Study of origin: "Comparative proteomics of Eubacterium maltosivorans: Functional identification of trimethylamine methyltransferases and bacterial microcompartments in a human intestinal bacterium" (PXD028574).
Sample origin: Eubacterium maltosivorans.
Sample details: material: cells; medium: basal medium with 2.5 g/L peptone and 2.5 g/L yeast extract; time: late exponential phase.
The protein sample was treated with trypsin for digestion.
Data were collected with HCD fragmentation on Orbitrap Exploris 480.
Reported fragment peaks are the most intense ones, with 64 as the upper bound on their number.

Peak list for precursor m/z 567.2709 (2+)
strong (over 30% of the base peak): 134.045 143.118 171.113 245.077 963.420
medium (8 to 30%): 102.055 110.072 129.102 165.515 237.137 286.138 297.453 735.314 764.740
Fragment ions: 102.055 is imm. E; 134.045 is y1; 143.118 is a2; 171.113 is b2; 245.077 is y2-H2O; 286.138 is b3; 735.314 is y6; 963.420 is y8
Sequence: AVDIKNTEED [0.90]
Theoretical neutral mass: 1132.5248 Da | Precursor error: +2.2 ppm | Explained intensity: 78% | Bonds covered: 4 of 9 | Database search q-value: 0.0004 | Species: Eubacterium maltosivorans | Order not shown by the fragments: A1-V2, K5-E9